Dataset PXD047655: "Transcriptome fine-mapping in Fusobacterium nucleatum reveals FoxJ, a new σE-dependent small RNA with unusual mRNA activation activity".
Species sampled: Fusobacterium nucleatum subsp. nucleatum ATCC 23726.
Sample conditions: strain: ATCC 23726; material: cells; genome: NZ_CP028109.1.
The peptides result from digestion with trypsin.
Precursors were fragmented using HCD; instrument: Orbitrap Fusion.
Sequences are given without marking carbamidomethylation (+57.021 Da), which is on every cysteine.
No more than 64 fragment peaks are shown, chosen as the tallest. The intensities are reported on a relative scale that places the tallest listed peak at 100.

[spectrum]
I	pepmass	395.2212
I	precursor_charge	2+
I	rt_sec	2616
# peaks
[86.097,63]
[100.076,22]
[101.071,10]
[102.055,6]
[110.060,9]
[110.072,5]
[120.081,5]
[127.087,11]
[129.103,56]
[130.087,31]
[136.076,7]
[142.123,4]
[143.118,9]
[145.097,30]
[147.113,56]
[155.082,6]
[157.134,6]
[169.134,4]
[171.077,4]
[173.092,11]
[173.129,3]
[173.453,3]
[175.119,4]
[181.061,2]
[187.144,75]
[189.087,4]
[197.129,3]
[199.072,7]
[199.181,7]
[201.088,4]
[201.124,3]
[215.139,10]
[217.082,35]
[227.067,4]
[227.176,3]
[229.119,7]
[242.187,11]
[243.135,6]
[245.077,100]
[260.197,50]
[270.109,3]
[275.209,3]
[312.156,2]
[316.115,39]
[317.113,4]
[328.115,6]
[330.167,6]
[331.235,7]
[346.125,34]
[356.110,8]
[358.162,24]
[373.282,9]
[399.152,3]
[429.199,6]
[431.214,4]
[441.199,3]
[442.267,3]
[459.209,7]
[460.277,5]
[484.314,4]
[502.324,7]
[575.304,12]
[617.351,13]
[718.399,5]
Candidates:
1) TLDEAIK (moderate, 65%)
2) TLDEALK (very weak, 25%)
These differ only by I and L, which have the same mass.
Measured neutral mass: 788.428 Da
Ions assigned under the best match: 187.144 (a2); 86.097 (Imm-L/I); 129.103 (y1-18); 147.113 (y1); 260.197 (y2); 316.115 (internal DEA); 130.087 (y1-17); 358.162 (internal LDE); 575.304 (y5); 242.187 (y2-18); 215.139 (b2); 331.235 (y3); 459.209 (b4); 429.199 (internal LDEA); 102.055 (Imm-E); 330.167 (b3); 460.277 (y4); 431.214 (a4); 197.129 (b2-18); 442.267 (y4-18); 441.199 (b4-18); 312.156 (b3-18)